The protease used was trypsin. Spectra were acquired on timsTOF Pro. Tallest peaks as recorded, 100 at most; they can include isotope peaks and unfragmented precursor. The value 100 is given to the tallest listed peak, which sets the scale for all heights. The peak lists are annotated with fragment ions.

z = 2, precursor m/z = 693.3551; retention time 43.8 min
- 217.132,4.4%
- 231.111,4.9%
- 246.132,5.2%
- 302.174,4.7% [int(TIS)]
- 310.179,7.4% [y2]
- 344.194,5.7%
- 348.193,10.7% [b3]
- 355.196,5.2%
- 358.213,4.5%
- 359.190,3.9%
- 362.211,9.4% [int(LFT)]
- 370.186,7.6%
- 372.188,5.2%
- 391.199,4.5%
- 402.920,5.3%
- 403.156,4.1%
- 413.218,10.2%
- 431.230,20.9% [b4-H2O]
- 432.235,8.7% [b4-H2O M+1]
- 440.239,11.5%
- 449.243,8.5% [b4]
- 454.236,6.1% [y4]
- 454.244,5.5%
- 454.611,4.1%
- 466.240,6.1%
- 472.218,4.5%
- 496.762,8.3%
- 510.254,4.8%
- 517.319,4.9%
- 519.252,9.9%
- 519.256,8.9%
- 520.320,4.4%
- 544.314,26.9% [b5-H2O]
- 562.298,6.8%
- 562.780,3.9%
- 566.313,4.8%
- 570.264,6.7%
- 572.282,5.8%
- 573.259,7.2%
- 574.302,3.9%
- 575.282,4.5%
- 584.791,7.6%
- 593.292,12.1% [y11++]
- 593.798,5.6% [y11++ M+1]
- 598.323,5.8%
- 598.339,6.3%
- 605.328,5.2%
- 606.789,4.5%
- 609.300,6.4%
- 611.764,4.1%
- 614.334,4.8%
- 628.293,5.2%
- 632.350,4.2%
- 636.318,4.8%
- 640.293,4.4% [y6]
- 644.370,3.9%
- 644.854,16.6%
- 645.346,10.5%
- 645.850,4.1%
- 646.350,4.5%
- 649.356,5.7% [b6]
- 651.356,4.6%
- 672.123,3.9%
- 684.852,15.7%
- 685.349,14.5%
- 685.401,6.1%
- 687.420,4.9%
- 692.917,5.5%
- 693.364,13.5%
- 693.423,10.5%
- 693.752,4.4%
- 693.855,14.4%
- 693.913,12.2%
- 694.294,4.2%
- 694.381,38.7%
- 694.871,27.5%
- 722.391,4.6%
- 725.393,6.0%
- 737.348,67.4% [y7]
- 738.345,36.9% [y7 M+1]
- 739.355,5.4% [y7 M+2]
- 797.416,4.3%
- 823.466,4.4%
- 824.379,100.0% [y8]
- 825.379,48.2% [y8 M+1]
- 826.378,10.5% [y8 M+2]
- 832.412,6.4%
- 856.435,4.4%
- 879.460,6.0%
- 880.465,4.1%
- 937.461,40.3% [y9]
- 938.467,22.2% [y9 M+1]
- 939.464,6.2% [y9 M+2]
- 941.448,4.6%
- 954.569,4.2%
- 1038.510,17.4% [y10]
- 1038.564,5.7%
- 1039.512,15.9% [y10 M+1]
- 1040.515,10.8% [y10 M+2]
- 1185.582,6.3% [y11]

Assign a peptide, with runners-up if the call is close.
SLFTISPADGSYK (0.99)

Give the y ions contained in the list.
y2, y4, y6, y7, y8, y9, y10 and y11.

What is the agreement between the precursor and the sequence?
Calculated m/z: 693.3510; error: +5.9 ppm.

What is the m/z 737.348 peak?
m/z 737.348, ion y7, the last 7 residues (PADGSYK), charge 1+.